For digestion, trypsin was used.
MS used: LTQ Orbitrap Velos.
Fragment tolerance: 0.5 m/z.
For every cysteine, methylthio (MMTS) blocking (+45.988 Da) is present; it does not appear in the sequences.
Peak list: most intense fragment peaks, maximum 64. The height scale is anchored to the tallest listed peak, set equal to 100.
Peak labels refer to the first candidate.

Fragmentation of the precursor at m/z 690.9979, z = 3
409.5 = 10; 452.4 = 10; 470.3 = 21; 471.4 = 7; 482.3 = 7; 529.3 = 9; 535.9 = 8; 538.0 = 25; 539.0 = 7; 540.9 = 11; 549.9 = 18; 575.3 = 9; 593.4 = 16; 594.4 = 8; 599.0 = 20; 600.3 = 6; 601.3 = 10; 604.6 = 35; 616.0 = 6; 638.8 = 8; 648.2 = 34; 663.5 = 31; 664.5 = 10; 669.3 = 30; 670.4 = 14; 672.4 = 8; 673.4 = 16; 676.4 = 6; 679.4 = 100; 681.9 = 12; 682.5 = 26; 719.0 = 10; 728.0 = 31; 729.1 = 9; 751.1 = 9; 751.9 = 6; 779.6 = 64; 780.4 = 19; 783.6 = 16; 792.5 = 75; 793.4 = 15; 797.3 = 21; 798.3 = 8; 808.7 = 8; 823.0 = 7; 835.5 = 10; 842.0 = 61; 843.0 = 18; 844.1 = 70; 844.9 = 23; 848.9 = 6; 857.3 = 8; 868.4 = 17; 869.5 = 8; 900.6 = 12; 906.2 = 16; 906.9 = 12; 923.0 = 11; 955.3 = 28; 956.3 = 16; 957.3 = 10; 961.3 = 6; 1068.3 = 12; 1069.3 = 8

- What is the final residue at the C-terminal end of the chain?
  Arginine [R].

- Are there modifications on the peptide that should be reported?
  No modification to report.

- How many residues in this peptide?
  17 amino acid residues.

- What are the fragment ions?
  b9-H2O++: 549.9
b10-H2O++: 593.4
y10++: 599.0
y15+++: 604.6
y16+++: 648.2
y11++: 663.5
y5: 669.3
y5 iso1: 670.4
y12++: 728.0
y13++: 792.5
y6: 797.3
y6 iso1: 798.3
b14-H2O++: 823.0
y14++: 842.0
y7: 868.4
y7 iso1: 869.5
y15++: 906.2

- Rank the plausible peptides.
  EMKVEEEKLSAQMEYAR
Probability correct: 0.99

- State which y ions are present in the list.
  y5, y6, y7, y10, y11, y12, y13, y14, y15 and y16.

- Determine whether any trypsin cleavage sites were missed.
  The enzyme failed to cut after K3 and K8, giving a count of 2.